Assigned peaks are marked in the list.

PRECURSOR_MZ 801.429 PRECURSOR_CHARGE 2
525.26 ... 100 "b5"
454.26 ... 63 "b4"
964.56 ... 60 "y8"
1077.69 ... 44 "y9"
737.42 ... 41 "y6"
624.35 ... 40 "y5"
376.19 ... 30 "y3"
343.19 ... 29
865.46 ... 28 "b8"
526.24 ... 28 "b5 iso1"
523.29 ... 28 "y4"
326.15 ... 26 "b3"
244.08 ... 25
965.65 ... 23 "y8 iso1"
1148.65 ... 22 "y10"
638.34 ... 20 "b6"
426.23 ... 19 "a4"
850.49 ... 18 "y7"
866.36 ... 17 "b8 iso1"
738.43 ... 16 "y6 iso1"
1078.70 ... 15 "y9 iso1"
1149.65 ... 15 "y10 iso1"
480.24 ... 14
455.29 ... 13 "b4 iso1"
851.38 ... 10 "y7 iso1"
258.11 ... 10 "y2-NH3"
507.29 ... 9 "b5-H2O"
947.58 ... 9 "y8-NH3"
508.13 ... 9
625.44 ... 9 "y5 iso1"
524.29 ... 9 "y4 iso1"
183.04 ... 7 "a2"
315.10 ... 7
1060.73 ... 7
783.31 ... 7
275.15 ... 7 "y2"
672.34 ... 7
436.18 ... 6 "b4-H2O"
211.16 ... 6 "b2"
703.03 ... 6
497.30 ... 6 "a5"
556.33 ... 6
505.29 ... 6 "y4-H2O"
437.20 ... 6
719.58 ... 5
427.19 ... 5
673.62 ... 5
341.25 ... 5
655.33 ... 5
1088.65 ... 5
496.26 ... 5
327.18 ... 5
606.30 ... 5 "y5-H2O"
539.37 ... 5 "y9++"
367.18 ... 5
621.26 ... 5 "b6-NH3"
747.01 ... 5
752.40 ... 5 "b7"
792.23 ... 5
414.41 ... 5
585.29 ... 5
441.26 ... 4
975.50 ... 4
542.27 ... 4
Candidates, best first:
  (pyro)-QVDQALNILTFTQK	high, 99%
Mods: cyclisation to pyroglutamate on the N-terminus
Explained intensity: 80%
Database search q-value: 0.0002
Measured neutral mass: 1600.843 Da
Residues the ladder does not order: Q1-V2, Q13-K14

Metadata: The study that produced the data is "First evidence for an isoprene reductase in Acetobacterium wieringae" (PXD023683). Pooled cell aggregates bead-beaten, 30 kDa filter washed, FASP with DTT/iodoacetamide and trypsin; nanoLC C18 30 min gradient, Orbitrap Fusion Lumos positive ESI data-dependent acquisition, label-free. Protein cleavage by trypsin. Instrument: Orbitrap Fusion Lumos; fragmentation: HCD. Fragment m/z values are accurate only to about 0.5.